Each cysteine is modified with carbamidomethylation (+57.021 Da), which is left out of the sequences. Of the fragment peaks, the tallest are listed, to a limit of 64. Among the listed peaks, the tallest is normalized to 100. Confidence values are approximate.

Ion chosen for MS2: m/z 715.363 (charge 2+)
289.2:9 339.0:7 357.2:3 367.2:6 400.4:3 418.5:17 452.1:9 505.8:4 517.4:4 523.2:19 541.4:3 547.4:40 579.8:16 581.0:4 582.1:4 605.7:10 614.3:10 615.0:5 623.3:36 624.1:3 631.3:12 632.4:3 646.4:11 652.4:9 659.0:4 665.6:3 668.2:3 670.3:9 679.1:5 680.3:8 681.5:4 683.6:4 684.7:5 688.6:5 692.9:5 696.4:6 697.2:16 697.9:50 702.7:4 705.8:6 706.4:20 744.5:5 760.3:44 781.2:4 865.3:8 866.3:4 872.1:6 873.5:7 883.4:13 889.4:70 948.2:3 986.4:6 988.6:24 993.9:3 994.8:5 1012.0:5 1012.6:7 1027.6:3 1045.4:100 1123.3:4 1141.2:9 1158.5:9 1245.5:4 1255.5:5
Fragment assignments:
  289.2 y2
  357.2 a4
  367.2 b4-H2O
  418.5 y3
  523.2 b6-H2O or y9++
  541.4 b6
  547.4 y4
  579.8 y10++
  614.3 y11-H2O++
  623.3 y11++
  646.4 y5
  652.4 b7-H2O
  659.0 y12++
  670.3 b7
  706.4 parent-H2O++
  760.3 y6
  865.3 b9-H2O
  883.4 b9
  889.4 y7
  988.6 y8
  1012.6 b10
  1045.4 y9
  1158.5 y10
  1245.5 y11
  1255.5 b12
Peptide matches: {"LASIGVENVEENR": "confident"}
Mods: none | Elemental formula: C59H100N18O23 | Monoisotopic mass: 1428.7209 Da | Share of listed intensity explained: 66% | From protein: Fructose-bisphosphate aldolase (Os08g0120600, A3BP52) | Location: 40-52 | Organism: Oryza sativa | Order not shown by the fragments: none

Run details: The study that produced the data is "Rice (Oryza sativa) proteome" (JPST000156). The sample was prepared from Oryza sativa. Experimental condition: material: undifferentiated cultured cells; extract: tryptic digest; fraction: IEF fraction 1. Digestion enzyme: trypsin. Acquired on LTQ Orbitrap. The fragment scans are low resolution (about ±0.5 m/z).